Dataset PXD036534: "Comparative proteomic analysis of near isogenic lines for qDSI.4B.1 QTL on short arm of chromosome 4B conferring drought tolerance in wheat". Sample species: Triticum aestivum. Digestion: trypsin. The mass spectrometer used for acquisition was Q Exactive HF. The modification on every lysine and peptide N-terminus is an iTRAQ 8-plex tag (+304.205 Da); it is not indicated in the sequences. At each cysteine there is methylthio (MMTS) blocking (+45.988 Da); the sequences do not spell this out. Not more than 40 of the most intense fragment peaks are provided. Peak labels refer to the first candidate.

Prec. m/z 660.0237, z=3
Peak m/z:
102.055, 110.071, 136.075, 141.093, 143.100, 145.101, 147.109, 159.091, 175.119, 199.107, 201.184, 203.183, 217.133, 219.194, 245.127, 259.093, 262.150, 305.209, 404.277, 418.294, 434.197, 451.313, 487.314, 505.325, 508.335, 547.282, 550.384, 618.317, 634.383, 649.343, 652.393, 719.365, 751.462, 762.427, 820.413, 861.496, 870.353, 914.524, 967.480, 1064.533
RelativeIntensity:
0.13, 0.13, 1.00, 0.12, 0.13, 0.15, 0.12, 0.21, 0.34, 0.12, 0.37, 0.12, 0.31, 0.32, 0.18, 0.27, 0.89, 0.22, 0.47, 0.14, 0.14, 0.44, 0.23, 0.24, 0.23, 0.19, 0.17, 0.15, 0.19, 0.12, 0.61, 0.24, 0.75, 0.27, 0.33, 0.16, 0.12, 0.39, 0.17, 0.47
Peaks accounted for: 136.075 = immonium Y, 175.119 = y1, 217.133 = int PF-CO, 245.127 = int PF, 262.150 = y2, 305.209 = cleaved tag, 404.277 = b1, 434.197 = y4, 487.314 = b2-H2O, 505.325 = b2, 547.282 = y5, 618.317 = y6, 634.383 = b3-H2O, 652.393 = b3, 719.365 = y7, 751.462 = b4, 820.413 = y8, 914.524 = b5, 967.480 = y9, 1064.533 = y10
Proposed sequence: VTFVYPFTTAIGDSR
Confidence in the match: 50%
Next best: VTFVYPFTTALGDSR, probability 50%